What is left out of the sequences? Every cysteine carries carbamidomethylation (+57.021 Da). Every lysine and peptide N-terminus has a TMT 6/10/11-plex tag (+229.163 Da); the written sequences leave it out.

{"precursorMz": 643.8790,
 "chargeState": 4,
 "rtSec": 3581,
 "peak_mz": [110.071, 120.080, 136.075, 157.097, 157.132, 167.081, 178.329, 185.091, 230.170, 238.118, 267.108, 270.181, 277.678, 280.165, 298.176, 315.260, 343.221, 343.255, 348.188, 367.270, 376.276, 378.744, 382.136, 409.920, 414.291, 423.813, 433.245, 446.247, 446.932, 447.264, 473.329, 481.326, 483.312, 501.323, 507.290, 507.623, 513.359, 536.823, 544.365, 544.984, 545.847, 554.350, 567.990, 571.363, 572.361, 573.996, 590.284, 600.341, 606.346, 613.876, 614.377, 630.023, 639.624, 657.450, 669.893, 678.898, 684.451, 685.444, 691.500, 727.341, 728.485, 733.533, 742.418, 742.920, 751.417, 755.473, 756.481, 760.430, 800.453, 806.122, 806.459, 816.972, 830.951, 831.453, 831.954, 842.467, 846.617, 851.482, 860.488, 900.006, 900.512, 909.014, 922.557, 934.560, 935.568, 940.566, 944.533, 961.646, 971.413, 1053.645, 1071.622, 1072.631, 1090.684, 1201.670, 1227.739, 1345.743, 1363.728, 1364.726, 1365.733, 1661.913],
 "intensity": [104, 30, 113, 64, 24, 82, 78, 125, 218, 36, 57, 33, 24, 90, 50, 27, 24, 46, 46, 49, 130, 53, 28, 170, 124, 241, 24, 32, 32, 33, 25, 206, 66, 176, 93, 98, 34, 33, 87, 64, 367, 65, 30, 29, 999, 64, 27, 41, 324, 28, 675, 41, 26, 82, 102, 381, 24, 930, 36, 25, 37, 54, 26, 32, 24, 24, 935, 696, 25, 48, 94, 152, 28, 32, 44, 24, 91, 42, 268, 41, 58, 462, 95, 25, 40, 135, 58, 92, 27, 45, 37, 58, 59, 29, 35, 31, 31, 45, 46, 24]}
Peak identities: {"110.071": "H immonium", "136.075": "Y immonium", "157.097": "int(PS-CO)", "167.081": "int(PS-H2O)", "185.091": "int(PS)", "230.170": "cleaved tag", "267.108": "int(EH)", "280.165": "int(PSI-H2O)", "298.176": "int(PSI)", "315.260": "a1", "343.255": "b1", "367.270": "y2²⁺", "376.276": "y1", "382.136": "int(HED)", "409.920": "y6³⁺", "414.291": "b2", "423.813": "y3²⁺", "473.329": "a3", "481.326": "y4²⁺", "483.312": "b3-H2O", "501.323": "b3", "507.290": "y8³⁺", "507.623": "y8³⁺+i", "544.365": "a4", "544.984": "y9³⁺", "545.847": "y5²⁺", "554.350": "b4-H2O", "572.361": "b4", "573.996": "y10³⁺", "590.284": "int(PSIYE)", "606.346": "y11³⁺", "614.377": "y6²⁺", "630.023": "y12³⁺", "639.624": "prec-NH3⁴⁺", "657.450": "a5", "669.893": "y7-H2O²⁺", "678.898": "y7²⁺", "685.444": "b5", "727.341": "int(PSIYEH)", "728.485": "a6", "733.533": "y2", "751.417": "y8-H2O²⁺", "756.481": "b6", "760.430": "y8²⁺", "816.972": "y9²⁺", "846.617": "y3", "851.482": "y10-H2O²⁺", "860.488": "y10²⁺", "900.006": "y11-H2O²⁺", "900.512": "y11-H2O²⁺+i", "909.014": "y11²⁺", "922.557": "b8-H2O", "940.566": "b8", "944.533": "y12²⁺", "961.646": "y4", "1053.645": "b9", "1090.684": "y5", "1227.739": "y6"}
Possible identities: {"LASALAPSIYEHEDIKK": 0.99}
PTMs: only the fixed ones
Monoisotopic mass: 2571.4881 Da
Error: -0.5 ppm
Intensity explained: 87%
Bonds covered: 16 of 16
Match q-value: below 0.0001
Protein: DNA replication licensing factor MCM4 (MCM4, P33991)
Species: Homo sapiens
Measured neutral mass: 2571.487 Da
Residues the ladder does not order: none

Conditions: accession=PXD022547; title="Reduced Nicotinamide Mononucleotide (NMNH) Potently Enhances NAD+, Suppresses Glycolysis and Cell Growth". Material from Homo sapiens was analysed. The sample: material: cultured cells. Proteins were cut into peptides with trypsin. These are HCD spectra acquired on Orbitrap Fusion Lumos.